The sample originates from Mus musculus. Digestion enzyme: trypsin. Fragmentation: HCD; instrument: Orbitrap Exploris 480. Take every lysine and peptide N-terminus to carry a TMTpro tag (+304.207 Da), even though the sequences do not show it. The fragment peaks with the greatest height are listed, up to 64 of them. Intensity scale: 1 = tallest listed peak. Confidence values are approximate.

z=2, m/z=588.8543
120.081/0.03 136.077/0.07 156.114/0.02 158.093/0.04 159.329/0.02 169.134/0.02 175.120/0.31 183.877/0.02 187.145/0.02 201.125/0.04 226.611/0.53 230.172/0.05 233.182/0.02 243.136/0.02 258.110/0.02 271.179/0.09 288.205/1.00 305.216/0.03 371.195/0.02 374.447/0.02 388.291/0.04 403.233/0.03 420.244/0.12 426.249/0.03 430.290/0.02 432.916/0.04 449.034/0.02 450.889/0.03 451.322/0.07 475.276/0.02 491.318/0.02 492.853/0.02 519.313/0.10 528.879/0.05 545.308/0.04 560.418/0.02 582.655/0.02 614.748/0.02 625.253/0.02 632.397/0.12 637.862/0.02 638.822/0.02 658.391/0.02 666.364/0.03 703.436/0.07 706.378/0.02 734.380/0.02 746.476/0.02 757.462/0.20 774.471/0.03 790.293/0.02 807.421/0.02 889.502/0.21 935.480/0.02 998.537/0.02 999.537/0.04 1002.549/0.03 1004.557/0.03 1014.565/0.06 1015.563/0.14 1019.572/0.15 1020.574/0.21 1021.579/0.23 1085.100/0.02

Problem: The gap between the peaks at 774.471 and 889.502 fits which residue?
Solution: Between the peaks lies a gap of 115.031, matching aspartate (D), for which the residue mass is 115.027.

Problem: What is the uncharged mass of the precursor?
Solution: 1175.694 Da, the result of (m/z minus 1.00728) times 2.

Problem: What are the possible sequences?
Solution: DVLAADLR
Match confidence: very high

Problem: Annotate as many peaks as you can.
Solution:
mz,ion
175.120,y1
288.205,y2
403.233,y3
545.308,y5
658.391,y6
757.462,y7
420.244,b1
519.313,b2
632.397,b3
703.436,b4
774.471,b5
889.502,b6
158.093,y1-NH3
271.179,y2-NH3
491.318,a2
746.476,a5
258.110,int(AAD)
371.195,int(LAAD)
305.216,whole tag

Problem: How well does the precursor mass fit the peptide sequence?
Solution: The m/z calculates to 588.8490, so the error is +9.0 ppm.